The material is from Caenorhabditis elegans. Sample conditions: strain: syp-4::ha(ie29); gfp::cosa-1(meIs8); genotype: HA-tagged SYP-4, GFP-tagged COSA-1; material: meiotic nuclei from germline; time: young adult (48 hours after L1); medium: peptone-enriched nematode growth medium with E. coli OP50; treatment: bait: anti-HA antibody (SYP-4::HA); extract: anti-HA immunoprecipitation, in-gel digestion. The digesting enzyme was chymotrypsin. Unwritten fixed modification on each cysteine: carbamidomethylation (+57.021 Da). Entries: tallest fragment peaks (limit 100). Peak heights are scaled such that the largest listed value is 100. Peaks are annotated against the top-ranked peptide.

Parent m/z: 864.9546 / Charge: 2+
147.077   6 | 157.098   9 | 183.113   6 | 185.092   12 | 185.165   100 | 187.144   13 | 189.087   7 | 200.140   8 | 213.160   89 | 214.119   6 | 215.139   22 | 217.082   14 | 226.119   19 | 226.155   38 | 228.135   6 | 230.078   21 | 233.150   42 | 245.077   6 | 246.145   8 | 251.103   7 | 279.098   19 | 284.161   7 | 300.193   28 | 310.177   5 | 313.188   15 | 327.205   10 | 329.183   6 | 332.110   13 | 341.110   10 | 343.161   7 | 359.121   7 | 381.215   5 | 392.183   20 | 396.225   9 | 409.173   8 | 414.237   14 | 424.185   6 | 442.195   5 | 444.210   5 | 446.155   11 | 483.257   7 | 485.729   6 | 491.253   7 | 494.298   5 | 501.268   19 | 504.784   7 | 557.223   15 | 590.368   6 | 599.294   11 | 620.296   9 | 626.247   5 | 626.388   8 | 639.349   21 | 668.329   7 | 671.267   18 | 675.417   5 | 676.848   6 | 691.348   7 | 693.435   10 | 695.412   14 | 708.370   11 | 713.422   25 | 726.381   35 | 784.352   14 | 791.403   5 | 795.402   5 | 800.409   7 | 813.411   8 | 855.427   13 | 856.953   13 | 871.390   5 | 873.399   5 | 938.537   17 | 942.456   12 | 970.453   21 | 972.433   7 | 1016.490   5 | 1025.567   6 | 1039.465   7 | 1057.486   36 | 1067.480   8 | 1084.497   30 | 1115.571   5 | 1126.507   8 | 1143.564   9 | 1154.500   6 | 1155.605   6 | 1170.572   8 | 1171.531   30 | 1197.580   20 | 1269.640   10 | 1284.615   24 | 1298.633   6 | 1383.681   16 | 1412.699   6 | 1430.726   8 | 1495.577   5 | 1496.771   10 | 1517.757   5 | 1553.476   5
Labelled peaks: 233.150 -> y2, 1016.490 -> y9, 213.160 -> b2, 300.193 -> b3, 626.388 -> b6, 713.422 -> b7, 938.537 -> b9, 1025.567 -> b10, 1269.640 -> b12, 1383.681 -> b13, 1496.771 -> b14, 215.139 -> y2-H2O, 1412.699 -> y13-NH3, 695.412 -> b7-H2O, 185.165 -> a2, 313.188 -> int. SPK, 327.205 -> int. PKT, 329.183 -> int. NLT, 332.110 -> int. SED, 341.110 -> int. EDN-H2O, 343.161 -> int. DNL, 359.121 -> int. EDN, 414.237 -> int. SPKT, 442.195 -> int. PQSE, 444.210 -> int. DNLT, 446.155 -> int. SEDN, 557.223 -> int. PQSED, 639.349 -> int. PKTSPQ, 671.267 -> int. PQSEDN
Proposed peptide: VLSPKTSPQSEDNLTL 0.99
Modifications: none
Elemental formula: C74H125N19O28
Precursor mass error: +0.3 ppm
Intensity explained: 42%
Cleavages seen: 9 of 15
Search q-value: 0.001
Source protein: Carboxylesterase type B domain-containing protein (cest-25, Q9BL43)
Termini: one end was not made by the enzyme
Order not shown by the fragments: V1-L2, P4-T6, P8-Q9, E11-D12, T15-L16